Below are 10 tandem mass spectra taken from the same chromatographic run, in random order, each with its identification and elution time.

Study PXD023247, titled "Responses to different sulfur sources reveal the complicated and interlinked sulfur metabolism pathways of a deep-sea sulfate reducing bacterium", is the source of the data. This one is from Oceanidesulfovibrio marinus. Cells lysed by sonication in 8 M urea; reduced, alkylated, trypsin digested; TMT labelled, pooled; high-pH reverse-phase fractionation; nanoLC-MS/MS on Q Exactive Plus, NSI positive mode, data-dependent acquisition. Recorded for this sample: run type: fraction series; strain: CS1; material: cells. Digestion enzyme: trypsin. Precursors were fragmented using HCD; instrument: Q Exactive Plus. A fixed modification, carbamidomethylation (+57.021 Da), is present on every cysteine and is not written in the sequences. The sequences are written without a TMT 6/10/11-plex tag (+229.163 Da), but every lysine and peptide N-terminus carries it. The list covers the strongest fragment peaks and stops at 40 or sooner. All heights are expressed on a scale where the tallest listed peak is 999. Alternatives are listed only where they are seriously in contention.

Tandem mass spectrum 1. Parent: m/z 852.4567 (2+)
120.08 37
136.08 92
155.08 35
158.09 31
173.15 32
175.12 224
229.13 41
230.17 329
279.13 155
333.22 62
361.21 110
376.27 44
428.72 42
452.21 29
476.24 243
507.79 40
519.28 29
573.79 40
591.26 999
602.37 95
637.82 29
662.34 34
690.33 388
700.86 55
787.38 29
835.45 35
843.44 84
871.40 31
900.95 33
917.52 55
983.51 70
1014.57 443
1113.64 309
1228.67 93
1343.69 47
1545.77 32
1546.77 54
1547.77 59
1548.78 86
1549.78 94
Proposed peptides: {"MDDVPPVYAGALAR": "99%"}
Ion assignments: 136.08 is imm. Y, 158.09 is y1-NH3, 175.12 is y1, 229.13 is y2-NH3, 230.17 is tag ion, 333.22 is a1, 361.21 is b1, 476.24 is b2, 507.79 is y10 2+, 591.26 is b3, 662.34 is a4, 690.33 is b4, 787.38 is b5, 843.44 is p-H2O 2+, 917.52 is y9, 983.51 is b7, 1014.57 is y10, 1113.64 is y11, 1228.67 is y12, 1343.69 is y13
Retention time: 42.0 min

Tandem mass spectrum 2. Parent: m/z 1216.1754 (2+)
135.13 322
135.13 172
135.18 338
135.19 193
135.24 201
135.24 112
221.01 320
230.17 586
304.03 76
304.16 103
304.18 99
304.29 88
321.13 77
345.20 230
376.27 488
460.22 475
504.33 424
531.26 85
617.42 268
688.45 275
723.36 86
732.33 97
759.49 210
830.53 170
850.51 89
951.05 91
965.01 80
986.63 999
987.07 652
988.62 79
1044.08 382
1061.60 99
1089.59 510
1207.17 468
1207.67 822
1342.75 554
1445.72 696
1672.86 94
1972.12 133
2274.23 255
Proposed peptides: {"DDASNKPSGDGVAAALQK": "99%"}
Ion assignments: 230.17 is tag ion, 345.20 is b1, 376.27 is y1, 460.22 is b2, 504.33 is y2, 531.26 is b3, 617.42 is y3, 688.45 is y4, 723.36 is b10 2+, 732.33 is b5, 759.49 is y5, 830.53 is y6, 850.51 is y13 2+, 951.05 is y15 2+, 1044.08 is y17 2+, 1061.60 is a6, 1089.59 is b6, 1207.17 is p-H2O 2+, 1207.67 is p-NH3 2+, 1342.75 is y12, 1445.72 is b10, 1672.86 is b13, 1972.12 is y16
Retention time: 29.0 min

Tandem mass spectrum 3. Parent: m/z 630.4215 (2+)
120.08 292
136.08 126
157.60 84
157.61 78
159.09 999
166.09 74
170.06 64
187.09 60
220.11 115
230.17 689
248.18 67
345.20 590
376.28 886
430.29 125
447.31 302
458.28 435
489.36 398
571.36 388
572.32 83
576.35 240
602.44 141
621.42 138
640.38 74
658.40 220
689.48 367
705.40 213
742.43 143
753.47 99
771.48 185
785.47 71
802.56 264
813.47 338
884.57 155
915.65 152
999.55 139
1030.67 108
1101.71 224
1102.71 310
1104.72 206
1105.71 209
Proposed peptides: {"DILSIIK": "99%"}
Ion assignments: 230.17 is tag ion, 345.20 is b1, 376.28 is y1, 430.29 is a2, 458.28 is b2, 489.36 is y2, 571.36 is b3, 602.44 is y3, 621.42 is p-H2O 2+, 640.38 is b4-H2O, 658.40 is b4, 689.48 is y4, 753.47 is b5-H2O, 771.48 is b5, 802.56 is y5, 884.57 is b6, 915.65 is y6
Retention time: 51.1 min

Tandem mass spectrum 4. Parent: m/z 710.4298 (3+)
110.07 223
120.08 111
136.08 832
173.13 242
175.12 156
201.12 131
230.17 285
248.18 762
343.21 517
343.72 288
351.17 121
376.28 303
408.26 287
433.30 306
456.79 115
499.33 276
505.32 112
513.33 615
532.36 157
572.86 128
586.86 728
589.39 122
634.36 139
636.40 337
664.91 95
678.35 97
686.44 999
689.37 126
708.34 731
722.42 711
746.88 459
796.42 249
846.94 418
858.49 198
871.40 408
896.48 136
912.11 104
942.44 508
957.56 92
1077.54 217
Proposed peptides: {"KNNPLFVGDPGVGK": "99%"}
Ion assignments: 120.08 is imm. F, 230.17 is tag ion, 343.72 is y5 2+, 376.28 is y1, 408.26 is b3 2+, 433.30 is y2, 456.79 is b4 2+, 513.33 is b5 2+, 532.36 is y3, 586.86 is b6 2+, 589.39 is y4, 636.40 is b7 2+, 664.91 is b8 2+, 686.44 is y5, 722.42 is b9 2+, 858.49 is y7, 957.56 is y8
Retention time: 36.0 min

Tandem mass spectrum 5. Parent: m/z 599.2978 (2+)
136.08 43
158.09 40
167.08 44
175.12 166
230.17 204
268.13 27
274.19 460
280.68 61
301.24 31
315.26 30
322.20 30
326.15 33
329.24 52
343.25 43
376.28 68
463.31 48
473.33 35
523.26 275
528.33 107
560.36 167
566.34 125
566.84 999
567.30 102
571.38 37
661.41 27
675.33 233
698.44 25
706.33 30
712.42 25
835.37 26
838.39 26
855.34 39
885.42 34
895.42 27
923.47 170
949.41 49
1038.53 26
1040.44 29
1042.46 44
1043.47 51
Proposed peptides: {"LCGDYGQR": "99%"}
Ion assignments: 136.08 is imm. Y, 158.09 is y1-NH3, 175.12 is y1, 230.17 is tag ion, 315.26 is a1, 343.25 is b1, 523.26 is y4, 675.33 is b4, 838.39 is b5, 855.34 is y7, 895.42 is b6
Retention time: 16.9 min

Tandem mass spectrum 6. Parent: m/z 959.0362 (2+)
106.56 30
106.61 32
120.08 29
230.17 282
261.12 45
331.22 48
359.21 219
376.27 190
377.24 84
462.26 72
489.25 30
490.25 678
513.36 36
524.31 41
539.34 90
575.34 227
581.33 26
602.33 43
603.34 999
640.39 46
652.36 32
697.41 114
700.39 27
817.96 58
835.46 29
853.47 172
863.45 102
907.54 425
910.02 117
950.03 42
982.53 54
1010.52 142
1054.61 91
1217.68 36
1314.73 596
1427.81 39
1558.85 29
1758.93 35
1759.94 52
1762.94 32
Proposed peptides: {"EMIPYFPLGTYK": "99%"}
Ion assignments: 120.08 is imm. F, 230.17 is tag ion, 261.12 is internal-PY, 331.22 is a1, 359.21 is b1, 376.27 is y1, 462.26 is a2, 490.25 is b2, 539.34 is y2, 575.34 is a3, 603.34 is b3, 640.39 is y3, 697.41 is y4, 700.39 is b4, 835.46 is a5, 863.45 is b5, 907.54 is y6, 950.03 is p-H2O 2+, 982.53 is a6, 1010.52 is b6, 1054.61 is y7, 1217.68 is y8, 1314.73 is y9, 1427.81 is y10, 1558.85 is y11
Retention time: 55.8 min

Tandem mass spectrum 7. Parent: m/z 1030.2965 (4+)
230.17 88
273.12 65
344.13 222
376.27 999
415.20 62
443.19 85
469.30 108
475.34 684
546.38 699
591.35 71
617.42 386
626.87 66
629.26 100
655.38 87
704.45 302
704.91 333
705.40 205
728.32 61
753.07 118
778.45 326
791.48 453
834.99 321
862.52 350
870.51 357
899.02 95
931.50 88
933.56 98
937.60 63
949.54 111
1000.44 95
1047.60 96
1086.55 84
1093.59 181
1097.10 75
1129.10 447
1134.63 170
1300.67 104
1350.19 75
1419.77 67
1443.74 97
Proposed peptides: {"LRPVELPM[Oxidation]AGVFLAGTCQAPMDVGEVSNAASSAAVK": "99%"}
Ion assignments: 230.17 is tag ion, 273.12 is internal-SNA, 344.13 is internal-PMD, 376.27 is y1, 443.19 is internal-PMDV, 469.30 is b6 2+, 475.34 is y2, 546.38 is y3, 591.35 is b8 2+, 617.42 is y4, 626.87 is b9 2+, 629.26 is internal-PMDVGE, 655.38 is b10 2+, 704.45 is y5, 704.91 is b11 2+, 778.45 is b12 2+, 791.48 is y6, 834.99 is b13 2+, 862.52 is y7, 870.51 is b14 2+, 899.02 is b15 2+, 933.56 is y8, 937.60 is b6, 949.54 is b16 2+, 1047.60 is y9, 1093.59 is b18 2+, 1129.10 is b19 2+, 1134.63 is y10, 1300.67 is b22 2+, 1350.19 is b23 2+, 1419.77 is y13
Retention time: 52.5 min

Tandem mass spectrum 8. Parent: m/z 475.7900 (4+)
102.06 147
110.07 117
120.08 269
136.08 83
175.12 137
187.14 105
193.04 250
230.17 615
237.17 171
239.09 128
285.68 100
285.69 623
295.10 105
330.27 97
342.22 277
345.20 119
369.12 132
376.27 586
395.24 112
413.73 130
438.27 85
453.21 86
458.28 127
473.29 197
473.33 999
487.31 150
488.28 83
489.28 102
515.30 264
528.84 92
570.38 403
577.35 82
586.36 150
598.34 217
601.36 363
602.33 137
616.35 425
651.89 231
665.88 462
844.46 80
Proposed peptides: {"DLGTLDKEPPK": "99%"}
Ion assignments: 102.06 is imm. E, 230.17 is tag ion, 237.17 is y2 2+, 285.69 is y3 2+, 345.20 is b1, 376.27 is y1, 458.28 is b2, 473.29 is internal-DK, 473.33 is y2, 487.31 is a3, 515.30 is b3, 528.84 is y5 2+, 570.38 is y3, 577.35 is y6-H2O 2+, 586.36 is y6 2+, 598.34 is b4-H2O, 601.36 is b7 2+, 602.33 is internal-DKE, 616.35 is b4, 665.88 is b8 2+, 844.46 is b6
Retention time: 30.9 min

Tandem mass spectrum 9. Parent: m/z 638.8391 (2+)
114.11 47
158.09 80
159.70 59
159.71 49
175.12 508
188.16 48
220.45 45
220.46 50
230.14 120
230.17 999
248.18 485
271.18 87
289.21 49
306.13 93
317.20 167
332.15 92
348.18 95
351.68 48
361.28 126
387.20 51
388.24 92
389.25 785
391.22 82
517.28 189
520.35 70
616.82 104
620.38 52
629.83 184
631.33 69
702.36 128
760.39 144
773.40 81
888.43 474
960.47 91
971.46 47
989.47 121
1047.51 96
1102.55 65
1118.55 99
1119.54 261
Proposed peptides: {"SAEGGAADTLR": "99%"}
Ion assignments: 158.09 is y1-NH3, 175.12 is y1, 230.17 is tag ion, 271.18 is y2-NH3, 289.21 is a1, 317.20 is b1, 388.24 is b2, 389.25 is y3, 517.28 is b3, 629.83 is p-H2O 2+, 631.33 is b5, 702.36 is b6, 760.39 is y8, 773.40 is b7, 888.43 is b8, 960.47 is y10, 971.46 is b9-H2O, 989.47 is b9, 1102.55 is b10
Retention time: 13.0 min

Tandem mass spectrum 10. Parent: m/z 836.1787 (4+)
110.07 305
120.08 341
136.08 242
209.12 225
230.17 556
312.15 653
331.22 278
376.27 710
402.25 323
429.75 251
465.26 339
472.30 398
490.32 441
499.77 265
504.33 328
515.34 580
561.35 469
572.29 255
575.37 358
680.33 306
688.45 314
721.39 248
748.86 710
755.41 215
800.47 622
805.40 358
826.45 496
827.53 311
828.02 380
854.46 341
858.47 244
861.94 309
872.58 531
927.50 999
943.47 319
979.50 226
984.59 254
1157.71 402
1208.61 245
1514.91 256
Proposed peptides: {"ELPEGATPVDFAYLIHTDIGDHCAGGK": "99%"}
Ion assignments: 110.07 is imm. H, 120.08 is imm. F, 136.08 is imm. Y, 230.17 is tag ion, 312.15 is internal-PVD, 331.22 is a1, 376.27 is y1, 472.30 is b2, 490.32 is y3, 561.35 is y4, 572.29 is y9 2+, 680.33 is y11 2+, 721.39 is y5, 748.86 is y12 2+, 755.41 is b5, 805.40 is y13 2+, 826.45 is b6, 861.94 is y14 2+, 927.50 is b7, 943.47 is y15 2+
Looks chimeric with: TAIGLDAILAQK (2+), giving 402.25 is b2, 504.33 is y2, 515.34 is b3, 575.37 is y3, 688.45 is y4, 800.47 is b6, 872.58 is y6, 984.59 is b8, 1157.71 is y9
Retention time: 51.4 min